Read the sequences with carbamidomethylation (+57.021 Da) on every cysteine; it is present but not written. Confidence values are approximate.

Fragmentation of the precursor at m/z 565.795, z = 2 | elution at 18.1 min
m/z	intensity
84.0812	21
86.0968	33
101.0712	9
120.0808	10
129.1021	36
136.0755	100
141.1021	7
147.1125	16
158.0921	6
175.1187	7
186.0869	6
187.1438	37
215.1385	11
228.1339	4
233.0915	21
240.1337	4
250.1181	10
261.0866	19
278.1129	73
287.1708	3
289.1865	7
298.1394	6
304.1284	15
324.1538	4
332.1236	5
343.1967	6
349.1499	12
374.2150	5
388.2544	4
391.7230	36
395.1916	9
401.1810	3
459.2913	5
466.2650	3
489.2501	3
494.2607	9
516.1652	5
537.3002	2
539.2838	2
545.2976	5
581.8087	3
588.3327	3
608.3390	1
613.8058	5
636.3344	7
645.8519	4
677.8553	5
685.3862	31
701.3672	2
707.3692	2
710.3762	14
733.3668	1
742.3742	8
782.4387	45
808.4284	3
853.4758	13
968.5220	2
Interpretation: YNAPPEAVAAK (prob. 99%)
PTMs: none | Calculated monoisotopic mass: 1129.5768 Da | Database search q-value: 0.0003 | From protein: Secretoglobin family 1D member (SCGB1D, A0JNP2)
Peak annotations:
84.0812	21	immonium K-NH3
86.0968	33	unknown
101.0712	9	unknown
120.0808	10	unknown
129.1021	36	y1-H2O
136.0755	100	immonium Y
141.1021	7	unknown
147.1125	16	y1
158.0921	6	int NA-CO
175.1187	7	unknown
186.0869	6	int NA
187.1438	37	unknown
215.1385	11	unknown
228.1339	4	unknown
233.0915	21	unknown
240.1337	4	unknown
250.1181	10	a2
261.0866	19	b2-NH3
278.1129	73	b2
287.1708	3	unknown
289.1865	7	y3
298.1394	6	int PEA
304.1284	15	unknown
324.1538	4	int PPE
332.1236	5	b3-NH3
343.1967	6	y7++
349.1499	12	b3
374.2150	5	unknown
388.2544	4	y4
391.7230	36	y8++
395.1916	9	int APPE
401.1810	3	unknown
459.2913	5	y5
466.2650	3	unknown
489.2501	3	unknown
494.2607	9	int PPEAV
516.1652	5	unknown
537.3002	2	unknown
539.2838	2	int PEAVAA
545.2976	5	unknown
581.8087	3	unknown
588.3327	3	y6
608.3390	1	unknown
613.8058	5	unknown
636.3344	7	unknown
645.8519	4	unknown
677.8553	5	unknown
685.3862	31	y7
701.3672	2	unknown
707.3692	2	unknown
710.3762	14	unknown
733.3668	1	unknown
742.3742	8	unknown
782.4387	45	y8
808.4284	3	unknown
853.4758	13	y9
968.5220	2	unknown

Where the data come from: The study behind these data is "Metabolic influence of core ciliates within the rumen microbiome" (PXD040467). The material is from Bos taurus. Sample conditions: material: rumen fluid; extract: SDS lysate, in-gel tryptic digest. The protein sample was treated with trypsin for digestion. Acquired on Q Exactive HF.